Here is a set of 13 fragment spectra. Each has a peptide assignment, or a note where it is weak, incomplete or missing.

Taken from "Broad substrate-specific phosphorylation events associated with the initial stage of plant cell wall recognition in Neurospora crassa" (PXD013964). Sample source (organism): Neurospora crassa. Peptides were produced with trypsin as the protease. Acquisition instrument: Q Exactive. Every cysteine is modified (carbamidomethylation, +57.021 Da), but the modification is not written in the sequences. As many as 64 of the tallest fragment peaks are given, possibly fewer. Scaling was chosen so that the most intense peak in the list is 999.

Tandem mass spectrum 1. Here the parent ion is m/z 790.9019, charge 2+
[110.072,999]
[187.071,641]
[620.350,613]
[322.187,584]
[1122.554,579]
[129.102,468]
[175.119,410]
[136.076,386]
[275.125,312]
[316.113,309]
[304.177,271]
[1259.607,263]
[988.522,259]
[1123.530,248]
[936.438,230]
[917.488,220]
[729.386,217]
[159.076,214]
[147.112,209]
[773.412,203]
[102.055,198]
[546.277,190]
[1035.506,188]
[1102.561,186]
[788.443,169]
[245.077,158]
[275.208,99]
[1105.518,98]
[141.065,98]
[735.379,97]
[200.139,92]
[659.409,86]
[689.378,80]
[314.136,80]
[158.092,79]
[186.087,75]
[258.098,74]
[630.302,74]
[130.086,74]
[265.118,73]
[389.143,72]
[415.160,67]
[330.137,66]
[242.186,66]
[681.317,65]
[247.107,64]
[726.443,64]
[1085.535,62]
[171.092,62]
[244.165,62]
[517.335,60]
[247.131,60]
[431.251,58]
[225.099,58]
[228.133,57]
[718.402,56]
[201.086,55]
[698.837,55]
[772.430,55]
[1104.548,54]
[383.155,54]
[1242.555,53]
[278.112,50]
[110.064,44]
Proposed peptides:
* ALHHSVSNN[+0.9840]GQIFR [0.98]
Modified residues: deamidation on N9
Calculated monoisotopic mass: 1579.7855 Da
Source protein: RNA binding effector protein Scp160 (NCU03897, V5IM50)
Residues: 1099-1112
Residues the ladder does not order: A1-L2, S7-N8, G10-I12
Explained peaks: 175.119 is y1 +R, 620.350 is y5, 735.379 is y6 +N[+0.9840], 936.438 is y8 +SN, 1035.506 is y9 +V, 1122.554 is y10 +S, 698.837 is y12(2+) +HH, 322.187 is b3 +ALH, 546.277 is b5 +HS, 1259.607 is b12, 630.302 is b12(2+), 158.092 is y1-NH3, 1104.548 is y10-H2O, 1105.518 is y10-NH3, 304.177 is b3-H2O, 186.087 is int GQ, 225.099 is int HS, 247.131 is int HH-CO, 275.125 is int HH, 110.072 is imm(H)

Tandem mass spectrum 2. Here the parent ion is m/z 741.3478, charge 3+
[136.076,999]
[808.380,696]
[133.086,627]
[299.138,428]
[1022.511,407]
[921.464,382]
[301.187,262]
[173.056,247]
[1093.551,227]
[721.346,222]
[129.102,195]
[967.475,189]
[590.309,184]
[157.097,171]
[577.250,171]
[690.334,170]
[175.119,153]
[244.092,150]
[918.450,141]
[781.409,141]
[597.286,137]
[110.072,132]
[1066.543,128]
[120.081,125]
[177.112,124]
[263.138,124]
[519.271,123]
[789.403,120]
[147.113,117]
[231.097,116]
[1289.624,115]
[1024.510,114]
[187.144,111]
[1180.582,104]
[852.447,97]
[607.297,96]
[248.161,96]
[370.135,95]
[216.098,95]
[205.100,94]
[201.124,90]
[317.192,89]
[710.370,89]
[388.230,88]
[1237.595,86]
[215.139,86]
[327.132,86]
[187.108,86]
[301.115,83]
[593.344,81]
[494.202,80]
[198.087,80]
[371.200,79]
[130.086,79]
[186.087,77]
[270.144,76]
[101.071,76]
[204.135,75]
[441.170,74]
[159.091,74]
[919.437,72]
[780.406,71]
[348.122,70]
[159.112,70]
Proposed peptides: none found

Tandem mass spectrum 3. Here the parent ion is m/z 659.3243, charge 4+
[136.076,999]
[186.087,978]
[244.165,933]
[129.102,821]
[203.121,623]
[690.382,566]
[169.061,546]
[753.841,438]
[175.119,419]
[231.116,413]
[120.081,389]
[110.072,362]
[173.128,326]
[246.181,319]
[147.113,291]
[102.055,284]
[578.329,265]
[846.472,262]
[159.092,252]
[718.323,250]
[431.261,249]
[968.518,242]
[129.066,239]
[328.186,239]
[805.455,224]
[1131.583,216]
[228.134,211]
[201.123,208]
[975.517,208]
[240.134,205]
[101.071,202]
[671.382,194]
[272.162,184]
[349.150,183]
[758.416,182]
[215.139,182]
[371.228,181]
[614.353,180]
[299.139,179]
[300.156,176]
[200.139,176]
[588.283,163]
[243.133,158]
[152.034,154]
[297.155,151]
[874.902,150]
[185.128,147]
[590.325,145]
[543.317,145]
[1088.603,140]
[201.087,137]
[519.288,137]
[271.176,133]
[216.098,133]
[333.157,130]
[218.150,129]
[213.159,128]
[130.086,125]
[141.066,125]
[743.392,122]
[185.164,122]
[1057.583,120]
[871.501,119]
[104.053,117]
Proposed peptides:
* AALAHNYPAEHMEAIEAAEAAIDPK isolated at M+1 [0.90]
Modified residues: none
Calculated monoisotopic mass: 2632.2592 Da
Source protein: Small ribosomal subunit protein uS5m (mrps5, Q1K548)
Residues: 92-116
Residues the ladder does not order: A1-H11, M12-E13, I15-E16, A21-D23
Explained peaks: 147.113 is y1 +K, 244.165 is y2 +P, 543.317 is y5 +AID, 272.162 is y5(2+), 614.353 is y6 +A, 743.392 is y7 +E, 588.283 is b11(2+), 718.323 is b13(2+) +ME, 753.841 is b14(2+) +A, 874.902 is b16(2+) +IE, 129.102 is y1-H2O, 130.086 is y1-NH3, 300.156 is int AID, 102.055 is imm(E), 104.053 is imm(M), 110.072 is imm(H), 136.076 is imm(Y)

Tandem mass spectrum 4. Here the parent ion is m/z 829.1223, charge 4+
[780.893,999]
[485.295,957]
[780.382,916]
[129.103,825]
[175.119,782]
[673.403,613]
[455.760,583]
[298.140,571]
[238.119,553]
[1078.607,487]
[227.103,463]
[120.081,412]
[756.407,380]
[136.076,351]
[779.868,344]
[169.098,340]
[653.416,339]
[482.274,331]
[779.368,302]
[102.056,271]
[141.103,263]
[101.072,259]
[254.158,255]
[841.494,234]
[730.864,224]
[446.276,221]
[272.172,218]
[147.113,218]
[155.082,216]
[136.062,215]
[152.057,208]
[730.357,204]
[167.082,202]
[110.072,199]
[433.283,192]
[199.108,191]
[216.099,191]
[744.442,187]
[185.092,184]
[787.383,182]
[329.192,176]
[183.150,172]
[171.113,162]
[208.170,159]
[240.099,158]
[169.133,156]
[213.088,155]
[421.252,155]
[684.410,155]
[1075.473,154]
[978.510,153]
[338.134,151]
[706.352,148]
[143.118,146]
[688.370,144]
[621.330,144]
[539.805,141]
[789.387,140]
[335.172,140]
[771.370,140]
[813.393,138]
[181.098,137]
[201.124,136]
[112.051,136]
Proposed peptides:
* GLELHATGGS[+79.9663]ASQEQYEPEAPAS[+79.9663]PAGGISALR isolated at M+2 [0.35]
* GLELHATGGSAS[+79.9663]QEQYEPEAPAS[+79.9663]PAGGISALR isolated at M+2 [0.30]
* GLELHAT[+79.9663]GGSASQEQYEPEAPAS[+79.9663]PAGGISALR isolated at M+2 [0.20]
* something unlisted [0.15]
The peaks do not settle the modification site.
Source protein: Actin binding protein (NCU10073, Q7S016)
Residues: 455-486
Explained peaks, taking the likeliest candidate: 175.119 is y1 +R, 446.276 is y4 +SAL, 673.403 is y7 +GGI, 744.442 is y8 +A, 841.494 is y9 +P, 421.252 is y9(2+), 171.113 is b2 +GL, 621.330 is b6, 455.760 is y10-H3PO4(2+), 1078.607 is y12-H3PO4, 539.805 is y12-H3PO4(2+), 688.370 is y15-H3PO4(2+), 143.118 is a2, 216.099 is int TGG, 298.140 is int PEA, 101.072 is imm(Q), 102.056 is imm(E), 110.072 is imm(H), 136.076 is imm(Y)

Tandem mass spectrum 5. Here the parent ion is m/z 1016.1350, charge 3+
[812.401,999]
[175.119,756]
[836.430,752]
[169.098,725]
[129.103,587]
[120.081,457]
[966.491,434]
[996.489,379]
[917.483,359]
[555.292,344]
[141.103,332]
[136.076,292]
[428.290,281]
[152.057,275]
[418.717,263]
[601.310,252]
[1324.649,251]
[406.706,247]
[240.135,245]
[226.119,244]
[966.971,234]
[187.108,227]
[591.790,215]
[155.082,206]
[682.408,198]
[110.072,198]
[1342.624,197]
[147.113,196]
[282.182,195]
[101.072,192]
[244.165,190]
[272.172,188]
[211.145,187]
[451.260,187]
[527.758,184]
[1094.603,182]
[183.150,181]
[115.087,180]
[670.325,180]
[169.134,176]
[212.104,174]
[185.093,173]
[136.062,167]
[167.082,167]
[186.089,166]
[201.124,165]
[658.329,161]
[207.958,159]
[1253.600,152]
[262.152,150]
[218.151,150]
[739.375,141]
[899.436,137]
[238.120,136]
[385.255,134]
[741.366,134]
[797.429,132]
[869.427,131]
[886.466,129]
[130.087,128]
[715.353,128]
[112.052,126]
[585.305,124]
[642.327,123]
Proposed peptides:
* DS[+79.9663]NVGTIIIDSPAVDQGPFSDPPSPPADR isolated at M+2 [0.40]
* DSNVGT[+79.9663]IIIDSPAVDQGPFSDPPSPPADR isolated at M+2 [0.25]
* something unlisted [0.35]
The peaks do not settle the modification site.
Explained peaks, taking the likeliest candidate: 175.119 is y1 +R, 555.292 is y5, 642.327 is y6 +S, 739.375 is y7 +P, 836.430 is y8 +P, 418.717 is y8(2+), 670.325 is y13(2+), 1324.649 is y26(2+), 101.072 is imm(Q), 120.081 is imm(F)

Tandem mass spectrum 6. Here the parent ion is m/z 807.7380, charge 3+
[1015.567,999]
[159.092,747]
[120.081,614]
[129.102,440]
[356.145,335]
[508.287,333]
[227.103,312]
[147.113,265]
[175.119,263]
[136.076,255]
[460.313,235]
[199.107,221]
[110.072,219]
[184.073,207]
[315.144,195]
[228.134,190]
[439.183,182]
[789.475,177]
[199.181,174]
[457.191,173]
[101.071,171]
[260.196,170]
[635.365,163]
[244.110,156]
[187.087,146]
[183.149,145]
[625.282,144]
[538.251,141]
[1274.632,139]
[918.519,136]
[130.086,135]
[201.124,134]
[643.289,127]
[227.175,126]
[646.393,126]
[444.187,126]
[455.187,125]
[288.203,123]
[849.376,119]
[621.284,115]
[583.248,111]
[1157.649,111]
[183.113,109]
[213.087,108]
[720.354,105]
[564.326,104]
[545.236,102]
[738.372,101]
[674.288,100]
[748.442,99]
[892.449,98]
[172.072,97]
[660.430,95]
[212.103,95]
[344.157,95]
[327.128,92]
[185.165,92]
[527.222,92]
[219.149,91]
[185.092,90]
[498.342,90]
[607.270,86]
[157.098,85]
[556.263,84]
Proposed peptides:
* AGWETFEQTGNALPEETVSILK isolated at M+1 [0.80]
* AGWETFEQTGN[+0.9840]ALPEETVSILK [0.05]
The extra dalton could be deamidation or an isotope peak.
Source protein: homoisocitrate dehydrogenase (lys-7, Q7SH15)
Residues: 91-112
Explained peaks, taking the likeliest candidate: 147.113 is y1 +K, 260.196 is y2 +L, 460.313 is y4 +SI, 660.430 is y6 +TV, 789.475 is y7 +E, 918.519 is y8 +E, 1015.567 is y9 +P, 508.287 is y9(2+), 315.144 is b3 +AGW, 444.187 is b4 +E, 545.236 is b5 +T, 129.102 is y1-H2O, 130.086 is y1-NH3, 527.222 is b5-H2O, 674.288 is b6-H2O, 101.071 is a2, 172.072 is int GN, 183.113 is int TV-H2O, 199.107 is int PE-CO, 199.181 is int IL-CO, 201.124 is int TV, 227.103 is int PE, 227.175 is int IL, 244.110 is int GW, 344.157 is int TGNA, 356.145 is int PEE, 457.191 is int PEET, 556.263 is int PEETV, 643.289 is int PEETVS, 120.081 is imm(F), 159.092 is imm(W)

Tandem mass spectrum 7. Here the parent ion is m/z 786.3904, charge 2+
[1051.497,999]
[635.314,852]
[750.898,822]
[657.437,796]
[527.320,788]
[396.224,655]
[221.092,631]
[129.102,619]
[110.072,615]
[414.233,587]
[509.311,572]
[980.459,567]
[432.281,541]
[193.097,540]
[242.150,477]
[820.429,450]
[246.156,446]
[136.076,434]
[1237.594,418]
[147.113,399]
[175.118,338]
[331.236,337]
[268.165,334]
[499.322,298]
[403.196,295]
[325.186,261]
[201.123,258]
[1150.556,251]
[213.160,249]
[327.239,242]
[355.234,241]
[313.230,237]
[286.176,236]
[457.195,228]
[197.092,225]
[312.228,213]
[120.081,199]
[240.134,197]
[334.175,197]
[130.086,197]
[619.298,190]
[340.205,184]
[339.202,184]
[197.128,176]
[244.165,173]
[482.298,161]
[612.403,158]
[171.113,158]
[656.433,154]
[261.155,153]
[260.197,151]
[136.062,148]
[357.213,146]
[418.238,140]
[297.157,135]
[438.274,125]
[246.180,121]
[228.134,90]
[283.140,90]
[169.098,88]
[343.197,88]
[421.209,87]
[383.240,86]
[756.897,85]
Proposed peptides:
* GYLSVACGKPYEAR isolated at M+1 [0.99]
Modified residues: only the fixed ones
Calculated monoisotopic mass: 1569.7610 Da
Source protein: Filamentation protein (NCU16652, U9W303)
Residues: 976-989
Residues the ladder does not order: G1-Y2, G8-K9, P10-E12
Explained peaks: 175.118 is y1 +R, 246.156 is y2 +A, 635.314 is y5 +PYE, 820.429 is y7 +GK, 980.459 is y8 +C, 1051.497 is y9 +A, 1150.556 is y10 +V, 1237.594 is y11 +S, 619.298 is y11(2+), 221.092 is b2 +GY, 334.175 is b3 +L, 421.209 is b4 +S, 403.196 is b4-H2O, 193.097 is a2, 136.076 is imm(Y)

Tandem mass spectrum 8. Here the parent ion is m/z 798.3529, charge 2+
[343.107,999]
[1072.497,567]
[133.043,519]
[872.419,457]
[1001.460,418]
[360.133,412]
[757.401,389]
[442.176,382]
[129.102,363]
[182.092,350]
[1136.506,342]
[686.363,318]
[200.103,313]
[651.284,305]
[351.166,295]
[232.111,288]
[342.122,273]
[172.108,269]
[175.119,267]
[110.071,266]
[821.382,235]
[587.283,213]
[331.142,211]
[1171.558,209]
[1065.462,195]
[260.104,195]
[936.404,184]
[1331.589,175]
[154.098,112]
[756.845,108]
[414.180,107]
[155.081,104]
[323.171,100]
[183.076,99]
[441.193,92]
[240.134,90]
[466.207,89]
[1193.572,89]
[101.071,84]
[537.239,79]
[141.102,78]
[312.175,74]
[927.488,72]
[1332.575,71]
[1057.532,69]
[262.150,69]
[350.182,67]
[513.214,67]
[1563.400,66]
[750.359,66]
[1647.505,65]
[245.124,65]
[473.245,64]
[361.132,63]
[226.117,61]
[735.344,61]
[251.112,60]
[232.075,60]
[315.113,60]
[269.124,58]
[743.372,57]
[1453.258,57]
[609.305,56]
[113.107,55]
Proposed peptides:
* QACVAEDAVNAGM[+15.9949]SR isolated at M+1 [0.99]
Modified residues: oxidation on M13
Calculated monoisotopic mass: 1593.6875 Da
Source protein: MICOS complex subunit (NCU02064, Q7SEZ9)
Residues: 130-144
Residues the ladder does not order: Q1-A2, G12-M13
Explained peaks: 175.119 is y1 +R, 262.150 is y2 +S, 466.207 is y4 +GM[+15.9949], 537.239 is y5 +A, 651.284 is y6 +N, 750.359 is y7 +V, 821.382 is y8 +A, 936.404 is y9 +D, 1065.462 is y10 +E, 1136.506 is y11 +A, 200.103 is b2 +QA, 360.133 is b3 +C, 245.124 is y2-NH3, 473.245 is y5-CH4SO, 872.419 is y9-CH4SO, 1001.460 is y10-CH4SO, 1072.497 is y11-CH4SO, 182.092 is b2-H2O, 183.076 is b2-NH3, 342.122 is b3-H2O, 343.107 is b3-NH3, 441.193 is b4-H2O, 442.176 is b4-NH3, 513.214 is b5-NH3, 101.071 is a1, 172.108 is a2, 232.075 is int AC, 232.111 is int CV-CO, 260.104 is int CV, 331.142 is int ACV, 133.043 is imm(C(cam))

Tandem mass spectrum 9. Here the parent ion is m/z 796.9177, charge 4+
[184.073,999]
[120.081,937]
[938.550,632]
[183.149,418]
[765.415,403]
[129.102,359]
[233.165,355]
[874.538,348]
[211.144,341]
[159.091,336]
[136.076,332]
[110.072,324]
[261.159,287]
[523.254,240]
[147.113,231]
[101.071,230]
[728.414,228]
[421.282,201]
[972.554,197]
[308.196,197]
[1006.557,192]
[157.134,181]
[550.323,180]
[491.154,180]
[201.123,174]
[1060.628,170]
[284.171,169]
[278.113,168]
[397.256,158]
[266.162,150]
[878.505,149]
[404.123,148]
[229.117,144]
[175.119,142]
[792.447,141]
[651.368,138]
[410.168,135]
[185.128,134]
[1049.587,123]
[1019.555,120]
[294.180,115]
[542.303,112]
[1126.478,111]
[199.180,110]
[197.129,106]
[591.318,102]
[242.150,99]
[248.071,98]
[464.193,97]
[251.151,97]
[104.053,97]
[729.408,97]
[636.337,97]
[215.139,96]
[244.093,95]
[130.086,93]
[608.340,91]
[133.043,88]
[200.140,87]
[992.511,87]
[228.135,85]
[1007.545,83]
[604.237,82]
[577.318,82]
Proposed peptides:
* IFFDLSCQDLPPIIETNLQPITMVLHK isolated at M+2 [0.75]
* IFFDLSCQ[+0.9840]DLPPIIETNLQPITMVLHK isolated at M+1 [0.10]
* something unlisted [0.15]
The extra dalton could be deamidation or an isotope peak.
Source protein: Chromosome segregation protein Cse1 (NCU04104, Q1K6V2)
Residues: 213-239
Explained peaks, taking the likeliest candidate: 147.113 is y1 +K, 284.171 is y2 +H, 397.256 is y3 +L, 728.414 is y6 +TMV, 938.550 is y8 +PI, 972.554 is y17(2+), 261.159 is b2 +IF, 523.254 is b4 +FD, 636.337 is b5 +L, 1126.478 is b9, 129.102 is y1-H2O, 130.086 is y1-NH3, 266.162 is y2-H2O, 1049.587 is y9-NH3, 233.165 is a2, 608.340 is a5, 308.196 is int LPP, 404.123 is int CQD, 410.168 is int FFD, 421.282 is int LPPI, 491.154 is int SCQD, 542.303 is int PITMV, 550.323 is int PPIIE, 651.368 is int PPIIET, 101.071 is imm(Q), 104.053 is imm(M), 110.072 is imm(H), 120.081 is imm(F), 133.043 is imm(C(cam))

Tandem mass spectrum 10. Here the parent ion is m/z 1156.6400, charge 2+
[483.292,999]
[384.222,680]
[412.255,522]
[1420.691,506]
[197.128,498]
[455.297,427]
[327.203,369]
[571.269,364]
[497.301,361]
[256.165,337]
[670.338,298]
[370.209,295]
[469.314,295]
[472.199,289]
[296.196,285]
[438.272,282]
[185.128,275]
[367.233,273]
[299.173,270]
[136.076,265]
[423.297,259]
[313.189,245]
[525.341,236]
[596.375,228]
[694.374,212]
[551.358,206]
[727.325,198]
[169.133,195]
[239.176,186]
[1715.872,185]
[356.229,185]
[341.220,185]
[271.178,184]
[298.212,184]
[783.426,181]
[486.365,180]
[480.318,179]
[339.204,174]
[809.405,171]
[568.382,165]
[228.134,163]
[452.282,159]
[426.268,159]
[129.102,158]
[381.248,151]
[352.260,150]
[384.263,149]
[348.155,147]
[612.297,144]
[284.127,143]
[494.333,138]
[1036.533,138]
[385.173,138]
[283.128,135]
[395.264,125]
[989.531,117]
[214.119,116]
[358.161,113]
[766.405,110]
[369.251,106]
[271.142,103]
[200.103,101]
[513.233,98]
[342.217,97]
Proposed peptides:
* LAIAAGVPVVPGTEGAVDTFEAVK isolated at M+1 [0.90]
Modified residues: none
Calculated monoisotopic mass: 2310.2471 Da
Source protein: Pyruvate carboxylase (suc, Q7SHV6)
Residues: 161-184
Residues the ladder does not order: L1-A2, A5-G6, P8-V10, P11-E14, G15-V17, T19-K24
Explained peaks: 694.374 is y6, 809.405 is y7 +D, 1036.533 is y10 +GAV, 1420.691 is y14, 1715.872 is y17 +PVV, 185.128 is b2 +LA, 298.212 is b3 +I, 369.251 is b4 +A, 497.301 is b6 +AG, 596.375 is b7 +V, 129.102 is y1-H2O, 469.314 is a6, 568.382 is a7

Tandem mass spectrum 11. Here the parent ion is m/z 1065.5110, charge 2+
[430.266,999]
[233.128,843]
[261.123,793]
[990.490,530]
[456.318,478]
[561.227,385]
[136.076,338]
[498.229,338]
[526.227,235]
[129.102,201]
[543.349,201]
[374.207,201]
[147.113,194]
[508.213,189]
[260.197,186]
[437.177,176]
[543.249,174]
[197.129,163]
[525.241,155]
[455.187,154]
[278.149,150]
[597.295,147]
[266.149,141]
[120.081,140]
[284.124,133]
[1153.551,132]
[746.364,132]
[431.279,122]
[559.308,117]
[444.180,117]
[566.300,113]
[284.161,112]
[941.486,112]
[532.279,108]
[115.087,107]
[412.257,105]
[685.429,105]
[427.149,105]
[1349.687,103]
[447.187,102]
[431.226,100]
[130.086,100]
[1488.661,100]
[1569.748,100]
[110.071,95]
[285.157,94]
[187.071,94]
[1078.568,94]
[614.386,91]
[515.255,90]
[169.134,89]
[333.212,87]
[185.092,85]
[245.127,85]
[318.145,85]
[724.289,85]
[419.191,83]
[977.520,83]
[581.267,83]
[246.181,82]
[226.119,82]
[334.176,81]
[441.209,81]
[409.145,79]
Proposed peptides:
* VGGGSNAVGMFYPFSNDPSVK [0.90]
Modified residues: none
Calculated monoisotopic mass: 2128.9888 Da
Source protein: Tryptophan synthase (trp-3, P13228)
Residues: 536-556
Specificity: one end was not made by the enzyme
Residues the ladder does not order: V1-A7, G9-F11, P13-F14, S15-D17
Explained peaks: 147.113 is y1 +K, 246.181 is y2 +V, 333.212 is y3 +S, 430.266 is y4 +P, 746.364 is y7 +SND, 990.490 is y9 +PF, 1153.551 is y10 +Y, 1488.661 is y13 +GMF, 543.249 is b7, 130.086 is y1-NH3, 412.257 is y4-H2O, 1569.748 is y14-H2O, 455.187 is b6-NH3, 525.241 is b7-H2O, 526.227 is b7-NH3, 129.102 is a2, 515.255 is a7, 266.149 is int PSV-H2O, 284.161 is int PSV, 285.157 is int NAV, 561.227 is int PFSND, 120.081 is imm(F), 136.076 is imm(Y)

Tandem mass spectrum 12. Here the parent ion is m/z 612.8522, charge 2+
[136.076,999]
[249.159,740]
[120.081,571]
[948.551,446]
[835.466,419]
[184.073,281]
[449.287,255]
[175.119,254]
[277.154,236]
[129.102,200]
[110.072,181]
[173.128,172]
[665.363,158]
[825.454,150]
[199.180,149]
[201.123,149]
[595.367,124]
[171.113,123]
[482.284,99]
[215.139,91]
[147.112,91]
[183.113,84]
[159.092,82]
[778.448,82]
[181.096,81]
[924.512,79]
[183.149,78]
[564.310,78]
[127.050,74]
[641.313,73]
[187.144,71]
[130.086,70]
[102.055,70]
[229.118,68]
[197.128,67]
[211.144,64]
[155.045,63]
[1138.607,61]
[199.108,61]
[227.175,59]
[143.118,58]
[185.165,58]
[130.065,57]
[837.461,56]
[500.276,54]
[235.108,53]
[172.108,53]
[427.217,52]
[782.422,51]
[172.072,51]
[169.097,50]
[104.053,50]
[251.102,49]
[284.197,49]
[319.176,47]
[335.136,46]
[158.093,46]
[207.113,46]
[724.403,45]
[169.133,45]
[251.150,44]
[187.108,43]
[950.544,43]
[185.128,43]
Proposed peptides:
* YLLGLTD[+14.0157]LFR [0.25]
* YLLGLTDLFR[+14.0157] [0.25]
* something unlisted [0.50]
The peaks do not settle the modification site.
Explained peaks, taking the likeliest candidate: 175.119 is y1 +R, 564.310 is y4 +D[+14.0157]LF, 665.363 is y5 +T, 778.448 is y6 +L, 835.466 is y7 +G, 948.551 is y8 +L, 277.154 is b2 +YL, 158.093 is y1-NH3, 249.159 is a2, 143.118 is int LG-CO, 171.113 is int LG, 187.144 is int LT-CO, 197.128 is int LT-H2O, 199.180 is int LL-CO, 215.139 is int LT, 227.175 is int LL, 284.197 is int LLG, 120.081 is imm(F), 136.076 is imm(Y)

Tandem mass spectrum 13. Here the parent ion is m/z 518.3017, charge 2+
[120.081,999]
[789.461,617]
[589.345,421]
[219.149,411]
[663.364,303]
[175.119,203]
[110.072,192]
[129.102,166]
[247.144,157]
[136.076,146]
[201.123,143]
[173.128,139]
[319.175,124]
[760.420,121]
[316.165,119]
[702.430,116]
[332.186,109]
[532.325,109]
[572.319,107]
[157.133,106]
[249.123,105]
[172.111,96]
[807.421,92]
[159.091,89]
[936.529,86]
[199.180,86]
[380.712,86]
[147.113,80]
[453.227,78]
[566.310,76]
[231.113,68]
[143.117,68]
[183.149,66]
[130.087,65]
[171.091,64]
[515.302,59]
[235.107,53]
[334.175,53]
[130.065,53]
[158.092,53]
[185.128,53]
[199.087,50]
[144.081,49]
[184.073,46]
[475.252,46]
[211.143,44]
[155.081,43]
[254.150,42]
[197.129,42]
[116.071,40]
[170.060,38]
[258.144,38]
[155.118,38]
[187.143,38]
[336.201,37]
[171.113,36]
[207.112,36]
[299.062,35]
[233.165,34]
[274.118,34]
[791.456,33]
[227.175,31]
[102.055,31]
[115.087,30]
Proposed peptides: no peptide assigned